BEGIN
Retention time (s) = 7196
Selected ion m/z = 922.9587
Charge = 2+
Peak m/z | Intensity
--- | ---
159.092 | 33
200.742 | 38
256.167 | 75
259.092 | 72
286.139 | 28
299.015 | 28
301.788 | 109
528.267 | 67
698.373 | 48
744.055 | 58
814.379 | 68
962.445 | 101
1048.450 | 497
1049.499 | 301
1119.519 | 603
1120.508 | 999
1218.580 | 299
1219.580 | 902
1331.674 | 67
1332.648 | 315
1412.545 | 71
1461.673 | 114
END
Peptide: VGVEELVASFFEEYAR
Estimated confidence: 0.90
Chemical formula: C85H125N19O27
Theoretical neutral mass: 1843.8992 Da
Precursor error: +2.0 ppm
Intensity explained: 23%
From protein: polynucleotide adenylyltransferase (SMACR_01794, A0A8S9A3G2)
Protein positions: 241-256
Taxon: Sordaria macrospora
Observed mass: 1843.903 Da
Marked peaks: 814.379 (y6), 1119.519 (y9 +ASF), 1218.580 (y10 +V), 1331.674 (y11 +L), 256.167 (b3 +VGV)

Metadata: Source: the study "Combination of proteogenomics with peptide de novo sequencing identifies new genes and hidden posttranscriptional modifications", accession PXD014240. The sample is from Sordaria macrospora. Sample details: strain: R19027 (wild type); genotype: wild type; genome: PRJNA391581; material: mycelium; time: 7 days; medium: BMM liquid medium; method: trypsin digestion, pH 8. Digestion enzyme: trypsin.